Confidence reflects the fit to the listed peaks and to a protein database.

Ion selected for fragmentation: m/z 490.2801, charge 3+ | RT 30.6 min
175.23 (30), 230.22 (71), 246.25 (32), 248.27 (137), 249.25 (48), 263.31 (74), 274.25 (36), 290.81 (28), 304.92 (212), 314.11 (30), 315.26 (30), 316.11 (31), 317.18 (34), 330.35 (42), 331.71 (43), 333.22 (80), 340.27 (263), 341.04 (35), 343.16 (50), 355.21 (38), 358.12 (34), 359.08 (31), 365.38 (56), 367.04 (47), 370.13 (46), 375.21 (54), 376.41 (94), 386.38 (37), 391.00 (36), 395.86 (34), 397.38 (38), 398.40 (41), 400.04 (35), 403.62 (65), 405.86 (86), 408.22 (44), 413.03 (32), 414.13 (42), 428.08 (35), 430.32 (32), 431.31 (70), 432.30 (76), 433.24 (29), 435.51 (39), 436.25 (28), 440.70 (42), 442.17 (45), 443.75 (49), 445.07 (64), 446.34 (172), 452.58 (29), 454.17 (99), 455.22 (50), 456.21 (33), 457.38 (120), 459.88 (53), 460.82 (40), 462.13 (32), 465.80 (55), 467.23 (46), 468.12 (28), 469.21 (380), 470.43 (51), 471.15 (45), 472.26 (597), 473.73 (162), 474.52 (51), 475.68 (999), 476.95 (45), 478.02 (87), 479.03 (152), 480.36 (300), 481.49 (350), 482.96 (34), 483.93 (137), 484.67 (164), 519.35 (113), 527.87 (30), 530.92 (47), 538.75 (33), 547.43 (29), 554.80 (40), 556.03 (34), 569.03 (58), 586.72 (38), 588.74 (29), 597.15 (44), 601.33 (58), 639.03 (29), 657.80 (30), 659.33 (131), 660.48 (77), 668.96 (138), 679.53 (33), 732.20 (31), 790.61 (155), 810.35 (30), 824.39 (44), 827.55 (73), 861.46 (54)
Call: [TMT6plex]-LHQAMK[Acetyl]GVGTR
Certainty: high
Alternatives: -
Elemental formula: C60[13C]4H110N19[15N]O17S; Calculated mass: 1467.8183 Da; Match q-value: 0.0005; Protein: Annexin A1 (ANXA1, P04083); Neutral mass: 1467.818 Da; Order not shown by the fragments: K6-G7, G9-T10
Annotated peaks:
- y(1), 175.23
- b(3)++, 304.92
- y(3), 333.22
- b(4)++, 340.27
- y(10)+++, 376.41
- b(5)++, 405.86
- y(4), 432.30
- y(4) isotope, 433.24
- y(5)-NH3, 472.26
- b(2), 480.36
- p-H2O+++, 484.67
- b(7)++, 519.35
- y(6), 659.33
- b(4), 679.53
- y(7), 790.61
- y(8), 861.46

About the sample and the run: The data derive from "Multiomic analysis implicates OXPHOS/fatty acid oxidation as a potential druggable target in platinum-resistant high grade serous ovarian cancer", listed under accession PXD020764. Taxon: Homo sapiens. Recorded for this sample: material: cells; health: high grade serous ovarian cancer; extract: acetyl-lysine peptide enrichment (acetylome); multiplexed conditions: cell line pairs (platinum-sensitive and resistant), carboplatin 8 h, 24 h or vehicle, plus bridge channel. Proteolysis was carried out with trypsin. The measurements used Orbitrap Fusion as the mass spectrometer and CID for fragmentation. MS2 resolution: low (0.5 m/z tolerance).